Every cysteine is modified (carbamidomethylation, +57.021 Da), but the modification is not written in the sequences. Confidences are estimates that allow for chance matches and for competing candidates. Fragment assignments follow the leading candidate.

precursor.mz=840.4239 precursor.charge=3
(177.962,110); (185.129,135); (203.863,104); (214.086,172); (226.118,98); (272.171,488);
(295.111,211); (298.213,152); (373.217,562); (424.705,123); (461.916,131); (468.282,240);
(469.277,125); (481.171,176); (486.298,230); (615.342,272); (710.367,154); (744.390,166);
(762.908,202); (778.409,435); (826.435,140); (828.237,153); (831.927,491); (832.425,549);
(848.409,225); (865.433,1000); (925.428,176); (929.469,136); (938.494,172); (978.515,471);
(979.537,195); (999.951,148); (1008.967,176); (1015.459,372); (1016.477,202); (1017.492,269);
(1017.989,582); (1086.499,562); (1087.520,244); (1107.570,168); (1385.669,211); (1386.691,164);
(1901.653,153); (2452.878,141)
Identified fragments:
ion	m/z
y2	272.171
y3	373.217
y5	615.342
y6	778.409
y7	865.433
y8	978.515
y9	1107.570
y19^2+	1017.492
b2	185.129
b3	298.213
b5	486.298
b9	826.435
y4-NH3	469.277
y7-NH3	848.409
y7-NH3^2+	424.705
y19-NH3^2+	1008.967
b5-H2O	468.282
internal GAP	226.118
y19^2+ 13C	1017.989
Best match: ALLSTPN(deam)GAPEGTTTEISYEITPR, probable, 90%
Mods: deamidation on N7 | Protein's organism: Homo sapiens | Order taken from the database: A1-L2, S4-T5, P6-A9, P10-T15, E20-I21, P23-R24

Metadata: Sample: Homo sapiens. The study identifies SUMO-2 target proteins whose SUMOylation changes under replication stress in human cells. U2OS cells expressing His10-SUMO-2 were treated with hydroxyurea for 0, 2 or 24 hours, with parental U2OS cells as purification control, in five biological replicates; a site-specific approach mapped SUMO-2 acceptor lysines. The sample: strain: U2OS; treatment: untreated; time: 0 h; extract: His10-SUMO-2 conjugate purification (denaturing). The protease here was trypsin. The fragments were produced by HCD.